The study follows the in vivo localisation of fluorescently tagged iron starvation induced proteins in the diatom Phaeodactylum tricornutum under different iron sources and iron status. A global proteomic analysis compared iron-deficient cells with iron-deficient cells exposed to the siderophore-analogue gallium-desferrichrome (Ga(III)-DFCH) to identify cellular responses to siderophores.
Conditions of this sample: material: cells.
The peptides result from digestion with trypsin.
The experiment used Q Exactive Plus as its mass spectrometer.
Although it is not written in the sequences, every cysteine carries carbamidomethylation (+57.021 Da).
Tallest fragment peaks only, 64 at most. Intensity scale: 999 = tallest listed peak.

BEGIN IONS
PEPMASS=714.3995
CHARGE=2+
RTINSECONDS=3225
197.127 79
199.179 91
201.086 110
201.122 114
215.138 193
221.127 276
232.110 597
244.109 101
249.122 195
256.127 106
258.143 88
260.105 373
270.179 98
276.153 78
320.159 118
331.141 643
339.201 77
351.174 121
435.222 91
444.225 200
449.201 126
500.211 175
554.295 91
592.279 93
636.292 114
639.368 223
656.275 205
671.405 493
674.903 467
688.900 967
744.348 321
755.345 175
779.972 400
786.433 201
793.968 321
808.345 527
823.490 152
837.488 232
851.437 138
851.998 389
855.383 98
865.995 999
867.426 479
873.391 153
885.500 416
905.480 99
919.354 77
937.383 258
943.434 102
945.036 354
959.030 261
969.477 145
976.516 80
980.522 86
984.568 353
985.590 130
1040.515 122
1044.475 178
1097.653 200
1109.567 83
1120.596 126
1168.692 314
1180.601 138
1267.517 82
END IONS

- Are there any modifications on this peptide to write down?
  No, there is none to report.

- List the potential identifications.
  1. CVALVVDPIQSVK, 0.99

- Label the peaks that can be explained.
  232.110 a2 | 260.105 b2 | 331.141 b3 | 339.201 int. PIQ | 444.225 b4 | 671.405 y6 | 786.433 y7 | 885.500 y8 | 984.568 y9 | 1097.653 y10 | 1168.692 y11

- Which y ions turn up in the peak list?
  y6, y7, y8, y9, y10 and y11.

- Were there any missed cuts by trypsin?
  No missed cleavages.

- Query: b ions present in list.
  b2, b3 and b4.

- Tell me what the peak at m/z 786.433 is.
  It is y7 at m/z 786.433: the last 7 residues (DPIQSVK), charge 1+.